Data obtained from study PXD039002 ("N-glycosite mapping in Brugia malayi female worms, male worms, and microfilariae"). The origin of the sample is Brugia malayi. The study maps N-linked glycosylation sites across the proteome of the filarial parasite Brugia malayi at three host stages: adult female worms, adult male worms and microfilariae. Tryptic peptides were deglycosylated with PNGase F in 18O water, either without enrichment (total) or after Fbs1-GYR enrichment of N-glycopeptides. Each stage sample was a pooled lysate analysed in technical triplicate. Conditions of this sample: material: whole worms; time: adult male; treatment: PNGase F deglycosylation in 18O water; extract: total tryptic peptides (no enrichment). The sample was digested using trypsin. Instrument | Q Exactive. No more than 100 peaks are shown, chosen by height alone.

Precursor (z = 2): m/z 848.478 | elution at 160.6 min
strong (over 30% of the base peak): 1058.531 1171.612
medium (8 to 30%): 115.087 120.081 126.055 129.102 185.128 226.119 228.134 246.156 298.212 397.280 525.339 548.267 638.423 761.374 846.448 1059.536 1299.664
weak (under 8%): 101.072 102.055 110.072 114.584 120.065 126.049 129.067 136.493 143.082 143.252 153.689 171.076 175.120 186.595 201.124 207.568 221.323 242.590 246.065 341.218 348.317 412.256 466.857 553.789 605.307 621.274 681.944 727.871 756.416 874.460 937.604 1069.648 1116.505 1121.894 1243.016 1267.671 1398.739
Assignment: LAIVQLPDLQMIDAR, secure
Mods: none | Molecular formula: C75H130N20O22S | Explained intensity: 58% | Bond coverage: 9 of 14 | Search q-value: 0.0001 | From protein: BMA-UNC-112 (bma-unc-112, A0A0K0J7L2) | Precursor neutral mass: 1694.941 Da | Order taken from the database: L1-A2, P7-D8, L9-Q10, M11-D13
Ion assignments:
1058.531 y9
1171.612 y10
1059.536 y9 isotope
298.212 b3
638.423 b6
1299.664 y11
525.339 b5
246.156 y2
397.280 b4
228.134 internal VQ
185.128 b2
846.448 y7
756.416 y13++
1398.739 y12
341.218 internal IVQ
175.120 y1
412.256 internal AIVQ
605.307 y5
101.072 imm Q